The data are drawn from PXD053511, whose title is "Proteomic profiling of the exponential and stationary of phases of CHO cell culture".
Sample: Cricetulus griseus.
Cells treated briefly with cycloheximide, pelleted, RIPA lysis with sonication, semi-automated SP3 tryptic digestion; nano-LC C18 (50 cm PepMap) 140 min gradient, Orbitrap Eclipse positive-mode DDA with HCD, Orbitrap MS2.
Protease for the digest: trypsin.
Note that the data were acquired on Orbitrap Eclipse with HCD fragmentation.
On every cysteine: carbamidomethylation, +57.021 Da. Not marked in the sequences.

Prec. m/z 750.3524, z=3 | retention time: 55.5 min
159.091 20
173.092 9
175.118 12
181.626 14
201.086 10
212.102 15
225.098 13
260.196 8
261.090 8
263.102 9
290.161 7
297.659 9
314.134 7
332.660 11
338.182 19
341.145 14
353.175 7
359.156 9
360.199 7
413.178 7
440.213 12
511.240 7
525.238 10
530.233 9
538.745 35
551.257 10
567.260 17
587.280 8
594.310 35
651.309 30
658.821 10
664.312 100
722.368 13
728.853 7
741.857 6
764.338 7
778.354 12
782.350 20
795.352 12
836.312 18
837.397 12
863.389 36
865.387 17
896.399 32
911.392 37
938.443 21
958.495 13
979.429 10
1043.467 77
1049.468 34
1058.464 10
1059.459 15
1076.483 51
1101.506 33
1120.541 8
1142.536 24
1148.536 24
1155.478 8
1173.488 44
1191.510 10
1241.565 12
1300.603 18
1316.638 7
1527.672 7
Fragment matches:
imm. W 159.091
y1 175.118
y5++ 297.659
internal DQP 341.145
y6-NH3++ 353.175
y3 360.199
b8++ 525.238
y9++ 551.257
b5 587.280
y5 594.310
y6 722.368
b12++ 764.338
y7 837.397
b7 863.389
y8 938.443
b8 1049.468
y9 1101.506
a9 1120.541
b9 1148.536
b12 1527.672
Peptide: VSREDFEWVYTDQPHANR
ID confidence: 0.99
PTMs: none
Chemical formula: C99H141N29O32
Monoisotopic mass: 2248.0297 Da
Explained intensity: 28%
From protein: Sphingolipid delta(4)-desaturase DES1 (Degs1, A0A3L7HKN4)
Residues: 5-22
Protein's organism: Cricetulus griseus
Precursor neutral mass: 2248.035 Da
Apparently also in the isolation window: HSIPSEMEFDPNSNPPCYK (3+), giving b2 225.098, b3 338.182, y4 567.260, b6 651.309, y5 664.312, y6 778.354, b7 782.350, y7 865.387, b8 911.392, y8 979.429, b9 1058.464, y9 1076.483, b10 1173.488, y10 1191.510